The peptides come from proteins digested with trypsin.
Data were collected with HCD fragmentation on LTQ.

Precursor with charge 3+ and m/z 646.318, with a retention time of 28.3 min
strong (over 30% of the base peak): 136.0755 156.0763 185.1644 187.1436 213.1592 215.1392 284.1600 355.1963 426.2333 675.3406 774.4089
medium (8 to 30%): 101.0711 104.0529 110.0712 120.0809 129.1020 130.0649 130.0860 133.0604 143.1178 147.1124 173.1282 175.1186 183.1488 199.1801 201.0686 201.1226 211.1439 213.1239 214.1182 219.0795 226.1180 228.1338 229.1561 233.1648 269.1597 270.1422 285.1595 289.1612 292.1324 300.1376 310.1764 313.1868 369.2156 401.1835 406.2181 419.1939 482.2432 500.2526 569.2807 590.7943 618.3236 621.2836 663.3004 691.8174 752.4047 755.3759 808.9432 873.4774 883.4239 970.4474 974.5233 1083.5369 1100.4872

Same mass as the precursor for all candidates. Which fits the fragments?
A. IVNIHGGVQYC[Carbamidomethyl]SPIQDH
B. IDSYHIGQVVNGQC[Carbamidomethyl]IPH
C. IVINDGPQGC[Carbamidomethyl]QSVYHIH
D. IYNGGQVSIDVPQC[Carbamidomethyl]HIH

Select C (IVINDGPQGC[Carbamidomethyl]QSVYHIH).

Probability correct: 0.99
Fragment ions:
101.07,Q immonium
110.07,H immonium
136.08,Y immonium
156.08,y1
185.16,a2
213.16,b2
269.16,y2
406.22,y3
569.28,y4
663.30,y11++
691.82,y12++
755.38,y6
1100.49,y9